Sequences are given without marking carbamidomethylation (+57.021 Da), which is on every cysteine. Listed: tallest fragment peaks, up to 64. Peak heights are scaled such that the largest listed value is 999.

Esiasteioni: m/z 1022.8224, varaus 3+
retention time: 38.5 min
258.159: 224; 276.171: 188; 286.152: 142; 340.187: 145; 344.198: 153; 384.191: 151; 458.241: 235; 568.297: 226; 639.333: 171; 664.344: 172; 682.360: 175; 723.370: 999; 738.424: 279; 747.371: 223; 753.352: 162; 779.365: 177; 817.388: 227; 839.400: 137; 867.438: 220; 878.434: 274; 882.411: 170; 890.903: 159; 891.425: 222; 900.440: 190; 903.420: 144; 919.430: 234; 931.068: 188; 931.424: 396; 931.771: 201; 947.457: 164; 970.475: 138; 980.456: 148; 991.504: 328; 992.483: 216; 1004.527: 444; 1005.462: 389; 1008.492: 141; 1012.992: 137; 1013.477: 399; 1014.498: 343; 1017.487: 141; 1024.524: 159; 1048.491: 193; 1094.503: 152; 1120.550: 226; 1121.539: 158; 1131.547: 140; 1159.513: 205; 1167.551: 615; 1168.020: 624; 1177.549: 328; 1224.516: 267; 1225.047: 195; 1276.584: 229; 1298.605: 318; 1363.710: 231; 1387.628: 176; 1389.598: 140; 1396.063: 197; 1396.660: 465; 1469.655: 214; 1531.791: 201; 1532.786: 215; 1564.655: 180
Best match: no peptide assigned
Measured neutral mass: 3065.445 Da

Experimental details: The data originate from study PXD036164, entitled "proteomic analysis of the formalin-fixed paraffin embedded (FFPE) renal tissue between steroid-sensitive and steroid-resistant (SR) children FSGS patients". organism=Homo sapiens. Recorded for this sample: material: kidney biopsy, formalin-fixed paraffin-embedded; clinical group: focal segmental glomerulosclerosis (children). Peptides were generated by digestion with trypsin. MS/MS on Q Exactive HF, fragmentation by HCD.